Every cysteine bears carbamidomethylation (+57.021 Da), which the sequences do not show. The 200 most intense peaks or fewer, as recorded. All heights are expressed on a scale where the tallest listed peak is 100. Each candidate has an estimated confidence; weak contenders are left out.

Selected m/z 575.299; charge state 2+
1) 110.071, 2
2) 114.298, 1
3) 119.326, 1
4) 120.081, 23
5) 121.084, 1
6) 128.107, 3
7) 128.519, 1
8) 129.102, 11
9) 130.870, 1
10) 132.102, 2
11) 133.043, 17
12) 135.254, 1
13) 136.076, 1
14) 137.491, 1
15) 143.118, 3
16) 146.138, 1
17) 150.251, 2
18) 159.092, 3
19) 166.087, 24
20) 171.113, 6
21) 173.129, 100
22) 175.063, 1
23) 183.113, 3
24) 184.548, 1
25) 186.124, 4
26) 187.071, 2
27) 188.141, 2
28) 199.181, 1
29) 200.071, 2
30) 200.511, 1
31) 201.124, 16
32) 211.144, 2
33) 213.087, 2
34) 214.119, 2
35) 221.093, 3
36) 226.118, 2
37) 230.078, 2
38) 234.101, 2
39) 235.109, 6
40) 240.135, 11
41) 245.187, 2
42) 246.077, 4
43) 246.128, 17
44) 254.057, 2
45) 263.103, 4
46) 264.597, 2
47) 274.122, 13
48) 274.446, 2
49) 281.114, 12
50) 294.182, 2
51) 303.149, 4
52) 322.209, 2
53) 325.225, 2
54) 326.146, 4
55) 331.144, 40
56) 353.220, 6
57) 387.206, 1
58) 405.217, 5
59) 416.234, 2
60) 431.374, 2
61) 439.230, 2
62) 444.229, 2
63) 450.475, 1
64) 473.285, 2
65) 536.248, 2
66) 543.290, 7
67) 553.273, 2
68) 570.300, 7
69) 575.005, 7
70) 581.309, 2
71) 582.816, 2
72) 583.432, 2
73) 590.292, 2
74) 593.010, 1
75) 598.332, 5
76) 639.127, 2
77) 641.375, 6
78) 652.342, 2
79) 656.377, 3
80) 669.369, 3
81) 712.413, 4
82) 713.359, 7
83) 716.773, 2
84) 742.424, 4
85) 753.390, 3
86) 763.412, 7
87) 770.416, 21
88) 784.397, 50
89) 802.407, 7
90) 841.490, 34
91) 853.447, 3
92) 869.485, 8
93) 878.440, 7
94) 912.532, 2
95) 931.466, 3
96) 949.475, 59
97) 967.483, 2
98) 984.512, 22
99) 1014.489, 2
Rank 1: SIADRLNVDF
Chance of being right: 99%
Mods: none
Molecular formula: C50H80N14O17
Calculated monoisotopic mass: 1148.5826 Da
Explained intensity: 52%
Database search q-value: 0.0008
Termini: one end was not made by the enzyme
Peak annotations: {"166.087": "y1+", "281.114": "y2+", "763.412": "y6+", "878.440": "y7+", "949.475": "y8+", "201.124": "b2+", "543.290": "b5+", "656.377": "b6+", "770.416": "b7+", "869.485": "b8+", "984.512": "b9+", "263.103": "y2-H2O+", "931.466": "y8-H2O+", "183.113": "b2-H2O+", "753.390": "b7-NH3+", "967.483": "b9-NH3+", "173.129": "a2+", "742.424": "a7+", "841.490": "a8+", "186.124": "NV-CO internal", "187.071": "AD internal", "214.119": "NV internal", "120.081": "imm F", "121.084": "imm F M+1"}

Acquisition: The material is from Caenorhabditis elegans. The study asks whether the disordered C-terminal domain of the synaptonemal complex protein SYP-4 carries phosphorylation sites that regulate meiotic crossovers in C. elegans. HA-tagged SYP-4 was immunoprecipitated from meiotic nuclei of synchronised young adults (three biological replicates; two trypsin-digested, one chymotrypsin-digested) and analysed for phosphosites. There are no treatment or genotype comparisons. Sample conditions: strain: syp-4::ha(ie29); gfp::cosa-1(meIs8); genotype: HA-tagged SYP-4, GFP-tagged COSA-1; material: meiotic nuclei from germline; time: young adult (48 hours after L1); medium: peptone-enriched nematode growth medium with E. coli OP50; treatment: bait: anti-HA antibody (SYP-4::HA); extract: anti-HA immunoprecipitation, in-gel digestion. Protease for the digest: chymotrypsin.